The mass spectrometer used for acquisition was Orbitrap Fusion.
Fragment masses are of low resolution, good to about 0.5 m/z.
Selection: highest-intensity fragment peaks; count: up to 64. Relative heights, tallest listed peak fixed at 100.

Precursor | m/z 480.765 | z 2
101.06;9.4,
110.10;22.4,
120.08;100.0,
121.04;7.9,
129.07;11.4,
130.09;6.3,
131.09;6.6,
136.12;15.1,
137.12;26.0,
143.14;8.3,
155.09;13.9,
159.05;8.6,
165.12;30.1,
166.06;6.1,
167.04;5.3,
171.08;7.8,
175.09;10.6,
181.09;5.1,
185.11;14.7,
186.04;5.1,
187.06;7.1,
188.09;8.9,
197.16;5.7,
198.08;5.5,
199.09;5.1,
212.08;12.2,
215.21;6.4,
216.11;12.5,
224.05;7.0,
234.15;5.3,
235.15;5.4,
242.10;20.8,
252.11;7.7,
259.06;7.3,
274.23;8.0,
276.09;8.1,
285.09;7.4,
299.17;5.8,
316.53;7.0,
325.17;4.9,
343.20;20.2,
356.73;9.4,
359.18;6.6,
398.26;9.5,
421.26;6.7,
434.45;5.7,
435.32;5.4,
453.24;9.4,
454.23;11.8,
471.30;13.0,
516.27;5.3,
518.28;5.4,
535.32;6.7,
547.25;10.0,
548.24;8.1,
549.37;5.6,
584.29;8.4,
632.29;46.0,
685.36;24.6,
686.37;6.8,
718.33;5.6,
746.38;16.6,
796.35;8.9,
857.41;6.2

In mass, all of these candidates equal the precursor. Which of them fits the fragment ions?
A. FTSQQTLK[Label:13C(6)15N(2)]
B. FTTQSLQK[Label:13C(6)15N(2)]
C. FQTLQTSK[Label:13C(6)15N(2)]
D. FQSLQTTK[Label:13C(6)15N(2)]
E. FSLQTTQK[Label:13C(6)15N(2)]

C, sequence FQTLQTSK[Label:13C(6)15N(2)].

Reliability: near certain, 99%
Assigned peaks: y1-H2O (137.12); y1 (155.09); y2-H2O (224.05); y2 (242.10); b2-NH3 (259.06); b2 (276.09); y3-H2O (325.17); y3 (343.20); b3-H2O (359.18); y4-H2O (453.24); y4-NH3 (454.23); y4 (471.30); y5 (584.29); y6 (685.36); y6+i (686.37); y7-NH3 (796.35)